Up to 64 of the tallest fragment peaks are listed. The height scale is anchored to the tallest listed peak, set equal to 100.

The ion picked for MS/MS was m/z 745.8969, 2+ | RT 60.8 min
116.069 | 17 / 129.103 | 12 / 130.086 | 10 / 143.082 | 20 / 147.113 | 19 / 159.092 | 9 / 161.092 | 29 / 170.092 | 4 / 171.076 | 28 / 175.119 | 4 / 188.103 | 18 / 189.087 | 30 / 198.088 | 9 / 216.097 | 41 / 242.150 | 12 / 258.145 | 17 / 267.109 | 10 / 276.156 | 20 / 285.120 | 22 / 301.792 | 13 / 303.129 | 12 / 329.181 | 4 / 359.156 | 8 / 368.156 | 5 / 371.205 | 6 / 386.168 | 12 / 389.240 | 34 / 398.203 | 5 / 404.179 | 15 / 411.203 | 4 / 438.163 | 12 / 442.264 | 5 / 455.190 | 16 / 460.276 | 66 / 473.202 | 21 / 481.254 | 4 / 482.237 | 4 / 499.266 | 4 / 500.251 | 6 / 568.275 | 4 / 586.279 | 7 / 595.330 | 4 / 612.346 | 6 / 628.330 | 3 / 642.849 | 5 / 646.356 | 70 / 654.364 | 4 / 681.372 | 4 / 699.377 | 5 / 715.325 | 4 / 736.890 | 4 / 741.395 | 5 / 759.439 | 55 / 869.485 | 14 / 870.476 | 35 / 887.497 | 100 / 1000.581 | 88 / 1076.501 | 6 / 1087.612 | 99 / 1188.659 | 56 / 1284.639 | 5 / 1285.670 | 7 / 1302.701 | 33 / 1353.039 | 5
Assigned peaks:
y1 +K 147.11
y2 +E 276.16
y3 +L 389.24
y4 +A 460.28
y5 +W 646.36
y6 +L 759.44
y7 +Q 887.50
y8 +I 1000.58
y9 +S 1087.61
y10 +T 1188.66
y11 +N 1302.70
b2 +ST 189.09
b3 +N 303.13
b4 +T 404.18
y1-H2O 129.10
y1-NH3 130.09
y2-H2O 258.15
y4-H2O 442.26
y7-H2O 869.49
y7-NH3 870.48
y11-NH3 1285.67
y11-H2O 2+ 642.85
b2-H2O 171.08
b3-H2O 285.12
b4-H2O 386.17
b5-H2O 473.20
b6-H2O 586.28
b7-NH3 715.33
a2 161.09
p-H2O 2+ 736.89
int(TN-CO) 188.10
int(TN-H2O) 198.09
int(TN) 216.10
int(IQ) 242.15
int(SIQ) 329.18
int(LWA) 371.21
int(QLWA) 499.27
int(WALE) 500.25
Imm-W 159.09
Proposed peptide: STNTSIQLWALEK
Reliability: secure, 99%
Calculated monoisotopic mass: 1489.7777 Da
Precursor error: +1.1 ppm
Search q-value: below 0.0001
Protein's organism: Sordaria macrospora
Residues the ladder does not order: S1-T2

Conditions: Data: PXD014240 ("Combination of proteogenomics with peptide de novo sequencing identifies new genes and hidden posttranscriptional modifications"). Sampled organism(s): Sordaria macrospora. Sample details: strain: R19027 (wild type); genotype: wild type; genome: PRJNA391581; material: mycelium; time: 7 days; medium: BMM liquid medium; method: trypsin digestion, pH 8. The proteins were cleaved with trypsin.